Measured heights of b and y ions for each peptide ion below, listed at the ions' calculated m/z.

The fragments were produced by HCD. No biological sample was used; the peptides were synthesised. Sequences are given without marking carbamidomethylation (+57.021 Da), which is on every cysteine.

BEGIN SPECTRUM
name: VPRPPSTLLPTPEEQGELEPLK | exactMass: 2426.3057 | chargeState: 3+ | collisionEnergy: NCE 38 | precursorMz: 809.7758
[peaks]
147.11,303 "y1"
197.13,82 "b2"
260.20,131 "y2"
353.23,270 "b3"
357.25,999 "y3"
368.21,35 "b7^2+"
424.75,47 "b8^2+"
450.28,21 "b4"
481.30,51 "b9^2+"
486.29,128 "y4"
529.82,18 "b10^2+"
599.38,180 "y5"
634.37,40 "b6"
634.82,215 "y11^2+"
685.35,28 "y12^2+"
728.42,60 "y6"
735.41,618 "b7"
785.44,326 "y7"
848.50,994 "b8"
897.48,36 "y16^2+"
913.50,97 "y8"
961.58,897 "b9"
1042.54,230 "y9"
1159.68,111 "b11"
1171.58,146 "y10"
1268.64,332 "y11"
1369.68,57 "y12"
1466.74,140 "y13"
END SPECTRUM

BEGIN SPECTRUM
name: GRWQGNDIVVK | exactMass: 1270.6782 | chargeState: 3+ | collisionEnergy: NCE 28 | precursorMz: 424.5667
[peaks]
147.11,999 "y1"
173.13,141 "y3^2+"
214.13,102 "b2"
246.18,200 "y2"
345.25,339 "y3"
458.33,142 "y4"
528.27,148 "b4"
563.29,390 "b10^2+"
573.36,250 "y5"
585.29,120 "b5"
687.40,88 "y6"
744.43,99 "y7"
814.36,110 "b7"
END SPECTRUM

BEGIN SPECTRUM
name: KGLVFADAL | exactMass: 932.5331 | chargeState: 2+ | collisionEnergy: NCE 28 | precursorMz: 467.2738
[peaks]
132.10,852 "y1"
186.12,8 "b2"
203.14,271 "y2"
273.18,8 "b5^2+"
299.21,59 "b3"
308.69,69 "b6^2+"
318.17,30 "y3"
366.21,32 "b7^2+"
389.20,13 "y4"
398.28,323 "b4"
401.73,2 "b8^2+"
536.27,23 "y5"
545.34,293 "b5"
616.38,260 "b6"
731.41,999 "b7"
802.45,818 "b8"
END SPECTRUM

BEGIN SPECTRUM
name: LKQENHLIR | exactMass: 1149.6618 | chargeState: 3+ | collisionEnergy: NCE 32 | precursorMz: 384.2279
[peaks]
175.12,999 "y1"
242.19,65 "b2"
269.68,345 "y4^2+"
288.20,821 "y2"
326.70,139 "y5^2+"
370.24,39 "b3"
375.70,38 "b6^2+"
391.22,67 "y6^2+"
401.29,967 "y3"
455.25,77 "y7^2+"
519.30,311 "y8^2+"
538.35,330 "y4"
652.39,429 "y5"
750.39,64 "b6"
781.43,403 "y6"
909.49,241 "y7"
END SPECTRUM

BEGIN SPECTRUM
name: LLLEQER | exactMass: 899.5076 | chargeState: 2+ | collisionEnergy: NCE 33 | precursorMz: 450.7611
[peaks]
175.12,16 "y1"
227.18,170 "b2"
337.68,3 "y5^2+"
394.22,8 "y6^2+"
674.35,999 "y5"
787.43,283 "y6"
END SPECTRUM

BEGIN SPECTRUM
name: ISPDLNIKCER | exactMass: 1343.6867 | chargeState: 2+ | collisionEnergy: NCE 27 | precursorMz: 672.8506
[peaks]
175.12,26 "y1"
201.12,60 "b2"
304.16,4 "y2"
410.21,3 "y6^2+"
413.20,14 "b4"
464.19,36 "y3"
466.75,96 "y7^2+"
524.27,28 "y8^2+"
526.29,5 "b5"
572.79,999 "y9^2+"
592.29,70 "y4"
616.31,287 "y10^2+"
640.33,16 "b6"
705.37,31 "y5"
819.41,72 "y6"
932.50,37 "y7"
1047.53,24 "y8"
1144.58,106 "y9"
1231.61,10 "y10"
END SPECTRUM

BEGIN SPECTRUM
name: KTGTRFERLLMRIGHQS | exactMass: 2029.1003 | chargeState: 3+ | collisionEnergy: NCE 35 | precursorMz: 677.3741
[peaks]
106.05,433 "y1"
234.11,311 "y2"
488.77,724 "b8^2+"
605.85,507 "y10^2+"
820.43,348 "b7"
821.95,999 "y13^2+"
828.41,299 "y7"
830.48,264 "b14^2+"
941.50,325 "y8"
951.51,270 "y16^2+"
1054.58,286 "y9"
END SPECTRUM

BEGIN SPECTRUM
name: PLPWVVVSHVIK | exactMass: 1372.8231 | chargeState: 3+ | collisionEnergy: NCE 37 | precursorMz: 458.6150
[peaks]
147.11,408 "y1"
211.14,778 "b2"
248.67,33 "y4^2+"
260.20,325 "y2"
292.18,74 "y5^2+"
308.20,173 "b3"
341.72,46 "y6^2+"
359.27,300 "y3"
391.25,64 "y7^2+"
440.78,23 "y8^2+"
496.32,382 "y4"
582.35,86 "y10^2+"
583.36,927 "y5"
593.34,324 "b5"
682.42,939 "y6"
692.41,70 "b6"
781.49,999 "y7"
880.56,659 "y8"
1066.64,225 "y9"
END SPECTRUM

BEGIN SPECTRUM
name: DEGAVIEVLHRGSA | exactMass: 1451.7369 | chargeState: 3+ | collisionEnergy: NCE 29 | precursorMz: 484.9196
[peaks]
177.09,5 "y2"
245.08,352 "b2"
264.14,14 "y5^2+"
302.10,139 "b3"
320.68,21 "y6^2+"
370.21,46 "y7^2+"
373.14,57 "b4"
390.21,84 "y4"
434.74,114 "y8^2+"
472.20,19 "b5"
491.28,471 "y9^2+"
527.27,244 "y5"
540.81,289 "y10^2+"
576.33,119 "y11^2+"
585.29,8 "b6"
604.84,999 "y12^2+"
640.35,217 "y6"
669.36,23 "y13^2+"
739.42,184 "y7"
868.46,249 "y8"
981.55,97 "y9"
END SPECTRUM

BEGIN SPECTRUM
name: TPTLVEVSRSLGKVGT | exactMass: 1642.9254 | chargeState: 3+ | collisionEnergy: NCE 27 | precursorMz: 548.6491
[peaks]
120.07,40 "y1"
177.09,33 "y2"
199.11,378 "b2"
276.16,20 "y3"
300.16,76 "b3"
404.25,10 "y4"
409.25,12 "y8^2+"
413.24,90 "b4"
452.76,48 "y9^2+"
461.27,48 "y5"
492.28,29 "b9^2+"
502.30,137 "y10^2+"
512.31,43 "b5"
535.80,20 "b10^2+"
566.82,432 "y11^2+"
574.36,12 "y6"
592.34,12 "b11^2+"
616.35,999 "y12^2+"
620.85,10 "b12^2+"
641.35,19 "b6"
661.39,25 "y7"
672.90,529 "y13^2+"
684.90,31 "b13^2+"
723.42,859 "y14^2+"
734.43,21 "b14^2+"
762.94,11 "b15^2+"
771.95,120 "y15^2+"
904.52,16 "y9"
1003.59,9 "y10"
1132.63,19 "y11"
1231.70,8 "y12"
END SPECTRUM

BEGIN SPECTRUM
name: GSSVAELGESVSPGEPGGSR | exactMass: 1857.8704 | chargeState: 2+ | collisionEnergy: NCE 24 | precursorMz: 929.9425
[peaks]
145.06,3 "b2"
175.12,17 "y1"
232.09,8 "b3"
262.15,15 "y2"
319.17,18 "y3"
331.16,39 "b4"
376.19,17 "y4"
402.20,50 "b5"
473.25,902 "y5"
531.24,113 "b6"
602.29,27 "y6"
644.33,165 "b7"
659.31,46 "y7"
664.83,16 "y14^2+"
701.35,55 "b8"
729.35,19 "y15^2+"
756.36,999 "y8"
764.87,18 "y16^2+"
814.40,7 "y17^2+"
830.39,127 "b9"
843.40,909 "y9"
857.92,5 "y18^2+"
917.42,81 "b10"
942.46,221 "y10"
1016.49,67 "b11"
1029.50,341 "y11"
1103.52,143 "b12"
1158.54,146 "y12"
1200.57,8 "b13"
1215.56,643 "y13"
1257.60,7 "b14"
1328.64,220 "y14"
1386.64,120 "b15"
1457.69,111 "y15"
1483.69,3 "b16"
1528.72,79 "y16"
1540.71,3 "b17"
1597.73,3 "b18"
1627.79,2 "y17"
1684.77,3 "b19"
END SPECTRUM

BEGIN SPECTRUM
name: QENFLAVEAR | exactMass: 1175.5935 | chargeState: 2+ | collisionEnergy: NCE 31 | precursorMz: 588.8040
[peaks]
175.12,230 "y1"
246.16,299 "y2"
258.11,200 "b2"
372.15,75 "b3"
375.20,321 "y3"
474.27,351 "y4"
545.30,999 "y5"
632.30,35 "b5"
658.39,598 "y6"
805.46,241 "y7"
919.50,370 "y8"
1048.54,81 "y9"
END SPECTRUM

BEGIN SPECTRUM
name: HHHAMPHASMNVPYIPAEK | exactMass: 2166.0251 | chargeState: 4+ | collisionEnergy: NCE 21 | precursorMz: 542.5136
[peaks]
147.11,5 "y1"
206.60,1 "b3^2+"
222.63,14 "y4^2+"
242.11,2 "b4^2+"
275.13,36 "b2"
276.16,3 "y2"
279.17,5 "y5^2+"
307.14,1 "b8^3+"
307.63,3 "b5^2+"
336.15,3 "b9^3+"
347.19,2 "y3"
379.83,7 "b10^3+"
409.23,683 "y7^2+"
412.18,5 "b3"
417.85,210 "b11^3+"
424.69,4 "b7^2+"
444.25,140 "y4"
450.87,42 "b12^3+"
458.76,12 "y8^2+"
460.21,8 "b8^2+"
483.22,22 "b13^3+"
483.22,22 "b4"
503.72,11 "b9^2+"
537.57,4 "b14^3+"
557.33,52 "y5"
569.25,37 "b10^2+"
614.26,17 "b5"
626.27,999 "b11^2+"
631.64,1 "y17^3+"
675.80,504 "b12^2+"
720.39,76 "y6"
724.33,1 "b13^2+"
805.86,56 "b14^2+"
817.45,436 "y7"
848.37,3 "b7"
862.40,7 "b15^2+"
916.51,2 "y8"
919.41,3 "b8"
END SPECTRUM

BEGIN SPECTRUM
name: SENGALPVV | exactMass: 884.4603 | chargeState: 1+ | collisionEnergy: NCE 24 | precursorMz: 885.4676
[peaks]
217.08,6 "b2"
217.15,7 "y2"
314.21,833 "y3"
331.12,21 "b3"
388.15,16 "b4"
427.29,315 "y4"
459.18,268 "b5"
498.33,6 "y5"
572.27,999 "b6"
669.32,36 "b7"
768.39,248 "b8"
END SPECTRUM